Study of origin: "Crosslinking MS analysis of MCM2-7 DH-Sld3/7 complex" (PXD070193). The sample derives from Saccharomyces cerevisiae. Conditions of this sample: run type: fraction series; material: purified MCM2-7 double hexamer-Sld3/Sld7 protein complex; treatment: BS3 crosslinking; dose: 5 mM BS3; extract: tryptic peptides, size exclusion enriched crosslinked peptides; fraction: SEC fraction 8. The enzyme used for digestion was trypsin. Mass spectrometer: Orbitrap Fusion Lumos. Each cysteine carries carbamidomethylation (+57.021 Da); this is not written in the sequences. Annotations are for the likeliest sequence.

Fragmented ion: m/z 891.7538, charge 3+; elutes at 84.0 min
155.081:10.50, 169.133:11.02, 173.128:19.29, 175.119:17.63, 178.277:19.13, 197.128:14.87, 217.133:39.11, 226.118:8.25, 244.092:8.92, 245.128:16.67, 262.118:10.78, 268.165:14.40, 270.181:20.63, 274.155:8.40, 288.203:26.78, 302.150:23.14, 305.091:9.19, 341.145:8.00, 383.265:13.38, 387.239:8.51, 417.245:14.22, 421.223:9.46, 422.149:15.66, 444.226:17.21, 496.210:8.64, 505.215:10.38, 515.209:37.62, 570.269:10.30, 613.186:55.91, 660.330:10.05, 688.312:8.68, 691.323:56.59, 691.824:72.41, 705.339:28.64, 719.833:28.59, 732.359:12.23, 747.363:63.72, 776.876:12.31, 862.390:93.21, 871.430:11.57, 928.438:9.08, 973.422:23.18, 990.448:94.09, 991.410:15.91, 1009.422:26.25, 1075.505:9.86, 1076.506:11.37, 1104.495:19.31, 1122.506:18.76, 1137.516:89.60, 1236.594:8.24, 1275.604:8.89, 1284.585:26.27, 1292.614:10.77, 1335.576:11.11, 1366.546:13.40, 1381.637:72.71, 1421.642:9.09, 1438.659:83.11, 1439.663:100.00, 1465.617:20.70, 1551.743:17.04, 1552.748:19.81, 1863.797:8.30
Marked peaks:
155.081: GP internal
175.119: y1
217.133: PF-CO internal
244.092: QD internal
245.128: PF internal
262.118: b2
268.165: LGP internal
288.203: y2
302.150: GPF internal
305.091: CGS internal
417.245: y3
422.149: b3
444.226: CLK(ac) internal
496.210: b8-H2O^2
505.215: b8^2
660.330: y5
688.312: b5-NH3
691.323: y11^2
691.824: y11^2 13C
705.339: b5
719.833: y12^2
747.363: y6
862.390: y7
973.422: y8-NH3
990.448: y8
991.410: b8-H2O
1009.422: b8
1104.495: b9-H2O
1122.506: b9
1137.516: y9
1284.585: y10
1292.614: b11
1381.637: y11
1421.642: y12-NH3
1438.659: y12
1439.663: y12 13C
1551.743: y13
1552.748: y13 13C
Interpretation: FNCLK(ac)CGSILGPFFQDSNEEIR
Chance of being right: 0.90
Next best: none
Formula: C117H177N31O37S2
Bond coverage: 16 of 21
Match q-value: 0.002
Protein match: DNA replication licensing factor MCM2 (MCM2, P29469)
Residues: 339-360
Measured neutral mass: 2672.240 Da